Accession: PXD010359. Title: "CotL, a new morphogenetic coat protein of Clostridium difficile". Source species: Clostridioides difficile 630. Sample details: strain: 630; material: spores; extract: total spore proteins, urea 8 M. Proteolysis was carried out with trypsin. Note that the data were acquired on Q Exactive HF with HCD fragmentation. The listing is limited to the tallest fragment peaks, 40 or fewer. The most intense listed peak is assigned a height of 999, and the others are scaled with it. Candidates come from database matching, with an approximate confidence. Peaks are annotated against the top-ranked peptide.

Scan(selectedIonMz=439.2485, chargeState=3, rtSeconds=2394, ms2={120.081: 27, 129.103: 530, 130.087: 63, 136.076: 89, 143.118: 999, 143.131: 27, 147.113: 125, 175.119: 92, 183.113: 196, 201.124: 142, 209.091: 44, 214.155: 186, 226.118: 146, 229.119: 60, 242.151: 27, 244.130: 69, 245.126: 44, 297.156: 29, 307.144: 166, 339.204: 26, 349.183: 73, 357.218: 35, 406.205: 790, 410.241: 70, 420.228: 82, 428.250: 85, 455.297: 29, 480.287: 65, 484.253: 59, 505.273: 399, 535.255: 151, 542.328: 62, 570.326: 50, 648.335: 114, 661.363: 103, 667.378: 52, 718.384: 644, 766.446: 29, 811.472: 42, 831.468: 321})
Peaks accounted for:
y1 +R: 175.119
y3 +SS: 349.183
y4 +G: 406.205
y5 +V: 505.273
y7 +GV: 661.363
y8 +G: 718.384
y9 +L: 831.468
y10 2+ +K: 480.287
b2 +[Carbamidomethyl]-LA: 242.151
b8: 811.472
y2-NH3: 245.126
a1: 143.118
a2: 214.155
int DK: 244.130
int ADKL: 428.250
Proposed sequence: [Carbamidomethyl]-LADKLGGVVGSSR (70%); something else (30%)
Precursor neutral mass: 1314.724 Da